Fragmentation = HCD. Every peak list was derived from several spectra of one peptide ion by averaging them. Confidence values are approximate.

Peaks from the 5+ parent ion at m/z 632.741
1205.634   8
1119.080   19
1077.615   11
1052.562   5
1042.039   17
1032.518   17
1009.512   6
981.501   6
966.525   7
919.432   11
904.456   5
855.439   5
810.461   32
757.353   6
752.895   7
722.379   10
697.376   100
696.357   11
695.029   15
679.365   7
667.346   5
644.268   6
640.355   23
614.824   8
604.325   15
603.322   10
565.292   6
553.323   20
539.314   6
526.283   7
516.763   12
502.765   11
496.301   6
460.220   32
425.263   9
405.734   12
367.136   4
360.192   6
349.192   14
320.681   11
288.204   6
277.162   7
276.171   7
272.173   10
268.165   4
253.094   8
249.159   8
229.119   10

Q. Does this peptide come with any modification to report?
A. No.

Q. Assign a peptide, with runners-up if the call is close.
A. FKEYVHDIPVYLIVHDNPGLLGSGAHLR - 99%

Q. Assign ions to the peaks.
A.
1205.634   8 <?>
1119.080   19 <b19 2+>
1077.615   11 <y11>
1052.562   5 <?>
1042.039   17 <b17 2+>
1032.518   17 <b8>
1009.512   6 <?>
981.501   6 <?>
966.525   7 <y18 2+>
919.432   11 <b7>
904.456   5 <?>
855.439   5 <?>
810.461   32 <y8>
757.353   6 <?>
752.895   7 <b12 2+>
722.379   10 <y14 2+>
697.376   100 <y7>
696.357   11 <b11 2+>
695.029   15 <b17 3+>
679.365   7 <y7-H2O>
667.346   5 <b5>
644.268   6 <?>
640.355   23 <y6>
614.824   8 <b10 2+>
604.325   15 <?>
603.322   10 <y27 5+>
565.292   6 <b9 2+>
553.323   20 <y5>
539.314   6 <y11 2+>
526.283   7 <?>
516.763   12 <b8 2+>
502.765   11 <?>
496.301   6 <y4>
460.220   32 <b7 2+>
425.263   9 <y3>
405.734   12 <y8 2+>
367.136   4 <int. HDN>
360.192   6 <int. PVY>
349.192   14 <y7 2+>
320.681   11 <y6 2+>
288.204   6 <y2>
277.162   7 <y5 2+>
276.171   7 <b2>
272.173   10 <?>
268.165   4 <int. PGL>
253.094   8 <int. HD>
249.159   8 <?>
229.119   10 <int. DI>